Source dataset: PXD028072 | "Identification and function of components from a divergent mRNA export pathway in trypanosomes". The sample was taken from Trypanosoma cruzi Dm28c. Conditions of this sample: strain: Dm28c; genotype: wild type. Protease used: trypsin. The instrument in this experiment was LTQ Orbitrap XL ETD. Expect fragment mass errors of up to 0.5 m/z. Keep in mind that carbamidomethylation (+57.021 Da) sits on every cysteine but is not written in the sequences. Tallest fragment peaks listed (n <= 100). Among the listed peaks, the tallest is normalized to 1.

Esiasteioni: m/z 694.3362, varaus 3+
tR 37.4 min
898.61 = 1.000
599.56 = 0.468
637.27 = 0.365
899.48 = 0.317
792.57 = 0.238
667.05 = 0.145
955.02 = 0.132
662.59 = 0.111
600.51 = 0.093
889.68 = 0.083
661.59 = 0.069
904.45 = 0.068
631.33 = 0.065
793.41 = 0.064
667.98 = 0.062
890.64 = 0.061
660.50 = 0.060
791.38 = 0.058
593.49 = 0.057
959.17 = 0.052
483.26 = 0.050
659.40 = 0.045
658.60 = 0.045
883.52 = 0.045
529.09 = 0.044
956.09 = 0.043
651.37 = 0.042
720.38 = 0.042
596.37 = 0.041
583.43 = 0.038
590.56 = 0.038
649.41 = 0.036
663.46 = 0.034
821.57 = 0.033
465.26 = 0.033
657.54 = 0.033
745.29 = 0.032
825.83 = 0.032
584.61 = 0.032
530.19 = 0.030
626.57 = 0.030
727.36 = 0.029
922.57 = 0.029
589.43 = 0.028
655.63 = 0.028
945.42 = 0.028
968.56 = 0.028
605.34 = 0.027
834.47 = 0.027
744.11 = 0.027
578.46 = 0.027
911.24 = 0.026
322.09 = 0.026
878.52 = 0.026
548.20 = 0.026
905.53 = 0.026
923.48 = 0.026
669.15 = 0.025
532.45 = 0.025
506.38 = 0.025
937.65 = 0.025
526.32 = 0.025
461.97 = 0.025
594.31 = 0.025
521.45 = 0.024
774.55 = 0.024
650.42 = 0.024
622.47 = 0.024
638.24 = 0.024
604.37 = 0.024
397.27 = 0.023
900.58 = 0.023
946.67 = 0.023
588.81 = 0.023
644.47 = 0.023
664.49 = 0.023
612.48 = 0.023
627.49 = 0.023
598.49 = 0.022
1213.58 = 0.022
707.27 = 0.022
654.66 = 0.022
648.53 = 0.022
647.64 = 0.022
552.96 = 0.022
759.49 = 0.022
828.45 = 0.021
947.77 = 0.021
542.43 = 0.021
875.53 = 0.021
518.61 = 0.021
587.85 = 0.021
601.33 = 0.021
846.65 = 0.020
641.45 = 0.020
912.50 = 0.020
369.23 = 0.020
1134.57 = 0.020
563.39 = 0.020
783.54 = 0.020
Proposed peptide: ATLPDNRDFETTHSVSYK (prob. 99%)
Molecular formula: C90H137N25O32; Theoretical neutral mass: 2079.9861 Da; Share of listed intensity explained: 43%; Bond coverage: 8 of 17; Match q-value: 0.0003; Protein match: STOP axonemal protein (TCDM_07246, V5BF29); Protein positions: 209-226; Organism: Trypanosoma cruzi; Residues the ladder does not order: A1-T2, P4-D5, N6-D8, F9-E10, S14-V15, S16-K18
Peak labels: 898.61 = y15++, 599.56 = y15+++ or y10++, 637.27 = y16+++, 792.57 = y13++, 955.02 = y16++, 889.68 = y15-H2O++, 883.52 = b8, 720.38 = y6, 583.43 = y5, 922.57 = y8, 397.27 = y3